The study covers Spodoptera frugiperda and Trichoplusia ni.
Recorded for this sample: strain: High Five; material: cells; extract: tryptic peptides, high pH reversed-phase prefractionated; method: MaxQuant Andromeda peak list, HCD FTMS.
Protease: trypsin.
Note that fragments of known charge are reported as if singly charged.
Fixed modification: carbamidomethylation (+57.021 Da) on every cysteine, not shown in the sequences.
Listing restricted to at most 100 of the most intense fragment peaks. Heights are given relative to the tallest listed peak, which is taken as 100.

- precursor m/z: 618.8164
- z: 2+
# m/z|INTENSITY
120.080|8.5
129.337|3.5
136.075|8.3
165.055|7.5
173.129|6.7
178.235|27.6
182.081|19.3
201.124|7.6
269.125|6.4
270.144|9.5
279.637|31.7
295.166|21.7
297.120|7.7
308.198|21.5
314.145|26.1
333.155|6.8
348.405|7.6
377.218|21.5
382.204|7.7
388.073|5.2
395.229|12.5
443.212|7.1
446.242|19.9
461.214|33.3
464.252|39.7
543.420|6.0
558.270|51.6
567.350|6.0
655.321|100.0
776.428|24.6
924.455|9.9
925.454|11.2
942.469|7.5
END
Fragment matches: {"y1 +Y": 182.08, "y2 +L": 295.17, "y3 +S": 382.20, "y7": 776.43, "b3 +QNA": 314.15, "b4 +F": 461.21, "b5 +P": 558.27, "b6 +P": 655.32, "b9 +LSS": 942.47, "b3-NH3": 297.12, "b4-H2O": 443.21, "b9-H2O": 924.46, "b9-NH3": 925.45, "internal LS-CO": 173.13, "internal LS": 201.12, "internal PPL": 308.20, "internal NAF": 333.16, "internal PPLS": 395.23, "F immonium": 120.08, "Y immonium": 136.08}
Proposed peptide: QNAFPPLSSLY, probability 99%
Chemical formula: C58H85N13O17
Monoisotopic mass: 1235.6186 Da
Mass error: -0.3 ppm
Intensity explained: 68%
Precursor neutral mass: 1235.618 Da
Residues whose order the peaks leave open: Q1-A3, L7-S8